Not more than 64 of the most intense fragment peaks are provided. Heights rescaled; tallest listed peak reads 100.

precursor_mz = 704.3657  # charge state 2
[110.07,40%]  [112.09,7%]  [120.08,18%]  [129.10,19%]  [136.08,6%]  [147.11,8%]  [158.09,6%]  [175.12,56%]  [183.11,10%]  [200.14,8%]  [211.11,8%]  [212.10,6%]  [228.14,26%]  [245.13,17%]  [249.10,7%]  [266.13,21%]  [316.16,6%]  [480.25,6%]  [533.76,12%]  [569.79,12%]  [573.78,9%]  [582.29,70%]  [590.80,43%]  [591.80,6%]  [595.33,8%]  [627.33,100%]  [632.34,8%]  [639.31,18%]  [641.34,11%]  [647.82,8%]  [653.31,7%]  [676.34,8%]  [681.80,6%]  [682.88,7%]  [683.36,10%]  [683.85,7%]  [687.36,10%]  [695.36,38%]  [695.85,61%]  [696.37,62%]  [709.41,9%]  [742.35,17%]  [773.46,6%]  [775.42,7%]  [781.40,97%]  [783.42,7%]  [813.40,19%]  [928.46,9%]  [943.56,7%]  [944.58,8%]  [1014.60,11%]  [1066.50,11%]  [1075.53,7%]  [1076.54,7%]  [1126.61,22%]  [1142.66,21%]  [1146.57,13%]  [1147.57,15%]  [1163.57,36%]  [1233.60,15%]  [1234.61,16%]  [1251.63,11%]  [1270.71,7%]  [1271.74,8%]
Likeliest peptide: LNPNRADFFASR (confident, 99%)
Modifications: none | Calculated monoisotopic mass: 1406.7055 Da | Precursor error: +8.1 ppm | Explained intensity: 65% | Bonds covered: 9 of 11 | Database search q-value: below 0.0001 | Protein: Peptidoglycan-binding protein (C3Y92_06160, A0A4P6HJ27) | Location: 342-353 | Observed mass: 1406.717 Da | Residues the ladder does not order: P3-R5
Assignments:
[110.07,40%][unassigned]  [112.09,7%][R-NH3 immonium]  [120.08,18%][F immonium]  [129.10,19%][unassigned]  [136.08,6%][unassigned]  [147.11,8%][unassigned]  [158.09,6%][y1-NH3+]  [175.12,56%][y1+]  [183.11,10%][unassigned]  [200.14,8%][a2+]  [211.11,8%][b2-NH3+]  [212.10,6%][internal NP]  [228.14,26%][b2+]  [245.13,17%][y2-NH3+]  [249.10,7%][unassigned]  [266.13,21%][unassigned]  [316.16,6%][y3-NH3+]  [480.25,6%][y4+]  [533.76,12%][y9-NH3++]  [569.79,12%][unassigned]  [573.78,9%][b10++]  [582.29,70%][y10-NH3++]  [590.80,43%][y10++]  [591.80,6%][unassigned]  [595.33,8%][b5+]  [627.33,100%][y5+]  [632.34,8%][unassigned]  [639.31,18%][y11-NH3++]  [641.34,11%][unassigned]  [647.82,8%][y11++]  [653.31,7%][unassigned]  [676.34,8%][unassigned]  [681.80,6%][unassigned]  [682.88,7%][unassigned]  [683.36,10%][unassigned]  [683.85,7%][unassigned]  [687.36,10%][unassigned]  [695.36,38%][prec-H2O++]  [695.85,61%][prec-NH3++]  [696.37,62%][unassigned]  [709.41,9%][unassigned]  [742.35,17%][y6+]  [773.46,6%][unassigned]  [775.42,7%][unassigned]  [781.40,97%][b7+]  [783.42,7%][unassigned]  [813.40,19%][y7+]  [928.46,9%][b8+]  [943.56,7%][unassigned]  [944.58,8%][unassigned]  [1014.60,11%][unassigned]  [1066.50,11%][y9-NH3+]  [1075.53,7%][b9+]  [1076.54,7%][unassigned]  [1126.61,22%][unassigned]  [1142.66,21%][unassigned]  [1146.57,13%][b10+]  [1147.57,15%][unassigned]  [1163.57,36%][y10-NH3+]  [1233.60,15%][b11+]  [1234.61,16%][b11+ isotope]  [1251.63,11%][unassigned]  [1270.71,7%][unassigned]  [1271.74,8%][unassigned]

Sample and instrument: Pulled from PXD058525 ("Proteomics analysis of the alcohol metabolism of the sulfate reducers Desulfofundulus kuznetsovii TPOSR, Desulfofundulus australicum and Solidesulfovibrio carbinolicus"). Experimental condition: material: cells; genotype: wild type; treatment: electron donor: ethanol; dose: 20 mM; medium: sulfate basal medium with cobalt and vitamin B12; time: mid-exponential phase. Protein cleavage by trypsin. Peptides were fragmented with HCD and the spectra were recorded on Orbitrap Exploris 480.